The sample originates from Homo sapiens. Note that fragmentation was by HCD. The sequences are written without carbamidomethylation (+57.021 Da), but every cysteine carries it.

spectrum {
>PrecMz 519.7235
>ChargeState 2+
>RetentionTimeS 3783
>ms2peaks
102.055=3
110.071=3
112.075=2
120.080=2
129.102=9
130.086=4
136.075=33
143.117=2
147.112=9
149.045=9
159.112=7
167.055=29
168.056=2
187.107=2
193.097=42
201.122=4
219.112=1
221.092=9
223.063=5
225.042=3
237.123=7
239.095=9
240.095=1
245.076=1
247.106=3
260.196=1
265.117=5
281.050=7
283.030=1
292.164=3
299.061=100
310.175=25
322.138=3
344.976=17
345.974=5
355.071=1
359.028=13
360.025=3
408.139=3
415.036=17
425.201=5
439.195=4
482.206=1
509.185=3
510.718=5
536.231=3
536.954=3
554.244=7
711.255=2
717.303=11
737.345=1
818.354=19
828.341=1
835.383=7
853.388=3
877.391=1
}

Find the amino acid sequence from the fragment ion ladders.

Neutral mass 1037.432 Da (precursor m/z 519.7235, 2+).

Beginning at water plus a proton (19.018), read the y ions from the C-terminus:
y1 147.112: +128.094 = K
y2 310.175: +163.063 = Y
y3 425.201: +115.026 = D
y4 554.244: +129.043 = E
y5 717.303: +163.059 = Y
y6 818.354: +101.051 = T
From the last y ion to the intact peptide (MH+): 220.09 = a gap, perhaps G + Y

The b ladder begins at 1.007 (a proton) and is read from the N-terminus:
b2 221.092: +220.085 = a gap, perhaps G + Y
b3 322.138: +101.046 = T

The steps fix <220.085>TYEDYK, where a mass stands for residues that they leave open.

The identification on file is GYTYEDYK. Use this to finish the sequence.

- GY: calculated 220.085, observed 220.085
The peptide's calculated mass is 1037.434 Da.

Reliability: very high, 99%
Marked peaks: 147.112 y1 | 310.175 y2 | 425.201 y3 | 554.244 y4 | 717.303 y5 | 818.354 y6 | 221.092 b2 | 322.138 b3 | 129.102 y1-H2O | 130.086 y1-NH3 | 292.164 y2-H2O | 536.231 y4-H2O | 482.206 y7-H2O^2 | 711.255 b6-H2O | 193.097 a2 | 510.718 precursor-H2O^2 | 408.139 int(YED) | 509.185 int(TYED) | 102.055 immonium E | 136.075 immonium Y